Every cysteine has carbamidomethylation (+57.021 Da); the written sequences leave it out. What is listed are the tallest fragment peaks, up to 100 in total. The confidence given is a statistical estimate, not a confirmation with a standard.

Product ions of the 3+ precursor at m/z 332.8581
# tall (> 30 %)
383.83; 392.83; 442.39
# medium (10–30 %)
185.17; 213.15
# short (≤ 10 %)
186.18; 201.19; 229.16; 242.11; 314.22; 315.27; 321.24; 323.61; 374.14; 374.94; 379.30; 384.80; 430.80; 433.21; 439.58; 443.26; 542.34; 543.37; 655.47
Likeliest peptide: IVELYHSK(+8.01) [0.99]
Formula: C40[13C]6H73N9[15N]2O13 | Monoisotopic mass: 995.5531 Da | Matched intensity: 92% | Protein: Lipoprotein (NWMN_0428, A0A0H3K722) | Species: Staphylococcus aureus | Neutral mass: 995.552 Da | Residues the ladder does not order: H6-K8
Annotation: 383.83 y6-H2O++, 442.39 y7++, 392.83 y6++, 185.17 a2, 213.15 b2, 655.47 y5, 542.34 y4, 314.22 a3, 379.30 y3, 543.37 y4 M+1

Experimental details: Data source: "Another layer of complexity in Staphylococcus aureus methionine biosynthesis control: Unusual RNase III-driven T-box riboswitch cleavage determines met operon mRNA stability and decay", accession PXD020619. Source organism: Staphylococcus aureus subsp. aureus str. Newman. Sample conditions: strain: Newman; material: cells; medium: chemically defined medium without methionine; treatment: methionine addition after methionine deprivation; dose: 10 mM methionine. The protease used was trypsin. Fragments were measured at unit resolution, so match them within 0.5 m/z.